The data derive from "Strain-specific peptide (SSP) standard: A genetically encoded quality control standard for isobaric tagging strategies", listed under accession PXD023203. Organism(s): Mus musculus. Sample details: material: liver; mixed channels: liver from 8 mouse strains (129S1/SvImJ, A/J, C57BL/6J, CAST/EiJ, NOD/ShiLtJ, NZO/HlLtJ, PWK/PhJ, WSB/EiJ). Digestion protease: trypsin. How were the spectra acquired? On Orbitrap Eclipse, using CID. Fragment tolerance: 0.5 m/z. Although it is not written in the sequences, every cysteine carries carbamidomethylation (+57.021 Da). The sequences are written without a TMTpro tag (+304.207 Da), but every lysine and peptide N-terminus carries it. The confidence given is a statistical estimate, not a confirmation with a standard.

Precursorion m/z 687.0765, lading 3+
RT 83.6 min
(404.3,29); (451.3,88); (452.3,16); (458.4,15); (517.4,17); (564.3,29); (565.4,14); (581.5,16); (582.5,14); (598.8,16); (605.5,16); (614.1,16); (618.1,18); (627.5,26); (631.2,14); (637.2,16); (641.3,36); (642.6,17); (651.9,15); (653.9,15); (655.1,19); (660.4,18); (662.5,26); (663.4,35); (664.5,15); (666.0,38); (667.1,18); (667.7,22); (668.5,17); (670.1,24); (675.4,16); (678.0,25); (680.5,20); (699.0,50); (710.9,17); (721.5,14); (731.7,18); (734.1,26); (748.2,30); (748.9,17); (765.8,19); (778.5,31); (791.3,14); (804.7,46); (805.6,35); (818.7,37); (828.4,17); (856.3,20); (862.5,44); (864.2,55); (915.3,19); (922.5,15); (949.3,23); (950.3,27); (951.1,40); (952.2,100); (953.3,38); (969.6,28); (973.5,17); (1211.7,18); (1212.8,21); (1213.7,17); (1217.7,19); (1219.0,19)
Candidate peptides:
1) VSQILQGGGHDVIK - 99%
Modifications: only the fixed ones
Chemical formula: C79[13C]14H157N21[15N]4O26
Monoisotopic mass: 2058.2083 Da
Precursor mass error: -0.3 ppm
Explained intensity: 25%
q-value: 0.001
Organism: Mus musculus
Precursor neutral mass: 2058.208 Da
Order not fixed by the main ion series: S2-Q6
Assignments:
404.3 → b1
451.3 → y1
452.3 → y1 isotope
458.4 → y5(2+)
641.3 → b10(2+)
663.4 → y3
699.0 → b11(2+)
748.2 → b12(2+)
778.5 → y4
804.7 → b13(2+)
828.4 → y13(2+) or b5-NH3
973.5 → b6